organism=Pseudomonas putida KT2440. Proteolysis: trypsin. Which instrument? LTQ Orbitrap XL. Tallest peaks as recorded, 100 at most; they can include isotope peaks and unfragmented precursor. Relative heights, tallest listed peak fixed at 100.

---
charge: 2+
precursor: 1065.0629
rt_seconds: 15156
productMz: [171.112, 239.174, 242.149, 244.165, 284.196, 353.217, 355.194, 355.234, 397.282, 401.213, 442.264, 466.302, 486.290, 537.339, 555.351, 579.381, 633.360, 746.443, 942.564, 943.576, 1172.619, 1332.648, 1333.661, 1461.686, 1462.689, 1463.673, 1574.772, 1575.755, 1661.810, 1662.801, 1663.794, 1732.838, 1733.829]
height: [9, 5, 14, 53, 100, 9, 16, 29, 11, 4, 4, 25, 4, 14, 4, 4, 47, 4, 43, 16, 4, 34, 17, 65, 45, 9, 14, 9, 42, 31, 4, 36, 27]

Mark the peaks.
244.165 y2 +PK, 486.290 y4 +LE, 633.360 y5 +F, 746.443 y6 +I, 942.564 y8 +PV, 1172.619 y10 +DD, 1332.648 y11 +C(+57.02), 1461.686 y12 +E, 1574.772 y13 +I, 1661.810 y14 +S, 1732.838 y15 +A, 171.112 b2 +GL, 284.196 b3 +L, 397.282 b4 +I, 555.351 b6 +AS, 355.194 y3-H2O, 537.339 b6-H2O, 1333.661 y11 iso1, 1462.689 y12 iso1, 1662.801 y14 iso1, 1663.794 y14 iso2, 1733.829 y15 iso1

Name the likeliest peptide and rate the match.
GLLIASIEC(+57.02)DDPVIFLEPK
Reliability: 99%
Other contenders: nothing close

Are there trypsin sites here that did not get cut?
Zero missed sites.